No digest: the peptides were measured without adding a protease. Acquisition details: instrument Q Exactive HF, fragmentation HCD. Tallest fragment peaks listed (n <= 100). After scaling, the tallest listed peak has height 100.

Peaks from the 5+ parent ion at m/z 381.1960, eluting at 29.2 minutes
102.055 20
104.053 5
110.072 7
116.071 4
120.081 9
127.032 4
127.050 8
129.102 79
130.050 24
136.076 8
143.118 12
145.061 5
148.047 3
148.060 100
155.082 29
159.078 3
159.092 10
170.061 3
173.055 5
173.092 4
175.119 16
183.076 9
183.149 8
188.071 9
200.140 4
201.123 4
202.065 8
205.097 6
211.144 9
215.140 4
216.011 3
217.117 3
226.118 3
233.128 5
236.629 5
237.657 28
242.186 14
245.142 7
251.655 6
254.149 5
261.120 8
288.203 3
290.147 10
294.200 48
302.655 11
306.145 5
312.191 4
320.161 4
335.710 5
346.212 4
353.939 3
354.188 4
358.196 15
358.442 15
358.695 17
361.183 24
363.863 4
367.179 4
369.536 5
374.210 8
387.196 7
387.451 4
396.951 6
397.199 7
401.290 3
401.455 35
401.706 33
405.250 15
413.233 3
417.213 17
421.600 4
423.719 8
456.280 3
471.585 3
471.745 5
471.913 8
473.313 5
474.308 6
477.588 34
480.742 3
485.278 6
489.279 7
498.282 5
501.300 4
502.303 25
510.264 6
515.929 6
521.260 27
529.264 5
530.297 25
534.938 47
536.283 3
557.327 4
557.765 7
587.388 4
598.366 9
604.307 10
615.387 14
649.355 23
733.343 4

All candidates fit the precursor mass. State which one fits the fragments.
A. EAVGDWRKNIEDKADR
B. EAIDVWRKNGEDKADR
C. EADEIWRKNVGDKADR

A - EAVGDWRKNIEDKADR. b and y ions matched: 15 for A, 9 for B and 7 for C.

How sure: 99%
Labelled peaks: 102.055 a1; 159.092 immonium W; 173.092 a2; 175.119 y1; 183.076 b2-18; 236.629 y4-17(2+); 245.142 y4(2+); 290.147 y2; 302.655 y5(2+); 361.183 y3; 367.179 y6(2+); 423.719 y7(2+); 471.745 b8(2+); 477.588 y11(3+); 480.742 y8(2+); 489.279 y4; 515.929 y12(3+); 534.938 y13(3+); 536.283 y9-17(2+); 604.307 y5; 733.343 y6